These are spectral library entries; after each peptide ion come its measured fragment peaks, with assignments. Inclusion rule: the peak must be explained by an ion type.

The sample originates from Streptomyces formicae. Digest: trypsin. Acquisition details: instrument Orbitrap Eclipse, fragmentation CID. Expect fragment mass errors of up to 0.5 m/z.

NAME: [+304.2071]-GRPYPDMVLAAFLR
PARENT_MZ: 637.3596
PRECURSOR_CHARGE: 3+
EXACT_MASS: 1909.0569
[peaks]
495.74:100 <b6++>|501.33:7 <b2-NH3>|560.43:6 <y5-NH3>
577.30:21 <y5>|610.94:44 <b8++>|667.37:8 <b9++>
673.38:8 <y6-NH3>|690.46:12 <y6>|702.91:17 <b10++>
738.34:28 <b11++>|761.50:7 <b4-NH3>|789.49:8 <y7>
811.94:19 <b12++>|868.44:7 <b13++>|875.35:28 <b5>
920.54:52 <y8>|921.57:19 <y8 iso1>|1132.61:8 <y10>
Confidence: 0.99

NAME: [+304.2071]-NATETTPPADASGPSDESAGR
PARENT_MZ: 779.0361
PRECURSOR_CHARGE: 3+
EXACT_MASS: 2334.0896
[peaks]
490.28:3 <b2>|591.41:5 <b3>|634.29:4 <y6>
687.40:12 <b11++>|698.40:7 <y15-H2O++>|707.32:84 <y15++>
720.40:5 <b4>|730.79:8 <b12++>|750.45:7 <b13-H2O++>
818.40:16 <y8>|819.40:8 <y8 iso1>|821.47:5 <b5>
875.39:16 <y9>|876.42:8 <y9 iso1>|904.54:5 <b6-H2O>
905.49:3 <b6-H2O iso1>|922.55:100 <b6>|962.43:9 <y10>
963.42:6 <y10 iso1>|1033.54:5 <y11>|1413.65:11 <y15>
Confidence: 0.99

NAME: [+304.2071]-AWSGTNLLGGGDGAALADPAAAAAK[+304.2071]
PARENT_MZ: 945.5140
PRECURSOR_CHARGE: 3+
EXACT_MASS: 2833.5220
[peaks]
451.32:62 <y1>|522.33:57 <y2>|562.32:13 <b2>
593.38:56 <y3>|664.40:62 <y4>|665.46:20 <y4 iso1>
735.59:14 <y5>|746.37:17 <b13++>|781.32:34 <b14++>
816.89:62 <b15++>|873.41:74 <b16++>|903.57:92 <y7>
904.49:43 <y7 iso1>|908.90:45 <b17++>|1018.58:100 <y8>
1019.56:65 <y8 iso1>|1034.51:15 <b7>|1086.53:64 <b21++>
1089.63:84 <y9>|1090.63:65 <y9 iso1>|1122.01:69 <b22++>
1147.59:44 <b8>|1148.63:40 <b8 iso1>|1157.56:73 <b23++>
1193.04:75 <b24++>|1202.59:16 <y10>|1203.59:14 <y10 iso1>
Confidence: 0.99

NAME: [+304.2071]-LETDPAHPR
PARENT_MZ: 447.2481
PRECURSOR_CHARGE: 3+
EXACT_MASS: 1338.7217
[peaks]
175.06:3 <y1>|272.11:18 <y2>|289.12:100 <y5++>
397.21:11 <y7++>|409.24:25 <y3>|418.27:12 <b1>
431.07:58 <b5++>|441.21:11 <p-H2O+++>|480.27:10 <y4>
534.78:12 <b7++>|547.32:25 <b2>|548.40:3 <b2 iso1>
577.32:37 <y5>|578.33:7 <y5 iso1>|630.39:5 <b3-H2O>
648.45:8 <b3>|763.38:52 <b4>|764.43:9 <b4 iso1>
Confidence: 0.99

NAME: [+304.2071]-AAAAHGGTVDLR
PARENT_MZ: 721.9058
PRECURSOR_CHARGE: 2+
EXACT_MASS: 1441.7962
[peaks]
271.15:2 <y2-NH3>|288.17:40 <y2>|376.22:8 <b1>
447.32:7 <b2>|518.34:7 <b3>|589.36:12 <b4>
713.05:29 <p-H2O++>|726.41:4 <b5>|783.43:2 <b6>
854.45:8 <y8>|925.51:9 <y9>|996.59:7 <y10>
1040.60:2 <b9>|1067.55:14 <y11>|1137.61:3 <b10-H2O>
1155.62:100 <b10>|1156.58:13 <b10 iso1>|1268.68:5 <b11>
Confidence: 0.99